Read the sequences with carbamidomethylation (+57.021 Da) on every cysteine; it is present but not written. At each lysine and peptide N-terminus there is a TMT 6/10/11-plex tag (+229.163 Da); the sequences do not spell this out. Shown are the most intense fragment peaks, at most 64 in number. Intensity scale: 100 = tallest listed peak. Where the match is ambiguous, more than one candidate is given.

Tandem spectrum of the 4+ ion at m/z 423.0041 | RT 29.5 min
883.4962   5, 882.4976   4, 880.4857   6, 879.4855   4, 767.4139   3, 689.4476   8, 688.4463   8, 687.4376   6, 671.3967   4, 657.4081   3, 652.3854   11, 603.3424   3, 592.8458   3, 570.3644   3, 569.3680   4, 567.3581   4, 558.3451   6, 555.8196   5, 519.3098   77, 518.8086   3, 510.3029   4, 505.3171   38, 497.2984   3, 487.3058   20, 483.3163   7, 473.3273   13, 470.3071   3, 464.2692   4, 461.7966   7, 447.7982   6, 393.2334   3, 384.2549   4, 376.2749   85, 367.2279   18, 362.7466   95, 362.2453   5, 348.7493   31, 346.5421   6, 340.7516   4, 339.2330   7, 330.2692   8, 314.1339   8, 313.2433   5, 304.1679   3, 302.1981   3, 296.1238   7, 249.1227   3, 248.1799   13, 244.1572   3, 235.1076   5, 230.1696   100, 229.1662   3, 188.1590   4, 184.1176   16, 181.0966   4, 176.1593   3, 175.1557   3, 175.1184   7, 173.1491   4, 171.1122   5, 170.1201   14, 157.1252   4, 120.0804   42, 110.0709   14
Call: HKPTDFEK
P(correct): 99%
Share of listed intensity explained: 69%; Cleavages seen: 6 of 7; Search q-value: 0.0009; Source protein: Protein FAM162A (Fam162a, Q9D6U8); Position in protein: 62-69
Labelled peaks: 110.0709 H immonium, 120.0804 F immonium, 184.1176 b1(2+), 230.1696 tag ion, 244.1572 y2-18(2+), 296.1238 int. PTD-18, 314.1339 int. PTD, 339.2330 a1, 346.5421 b5(3+), 362.7466 b2(2+), 367.2279 b1, 376.2749 y1, 461.7966 b4(2+), 487.3058 y2-18, 505.3171 y2, 510.3029 b5-18(2+), 519.3098 b5(2+), 592.8458 b6(2+), 652.3854 y3, 767.4139 y4

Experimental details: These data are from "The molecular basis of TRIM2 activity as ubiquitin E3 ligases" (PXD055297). The study covers Homo sapiens and Mus musculus. Sample details: method: TMT isobaric labelling, high pH reversed-phase fractionation, nanoLC-MS/MS DDA; fraction: fraction 3. Protein digestion was performed with trypsin. Fragmentation technique: HCD.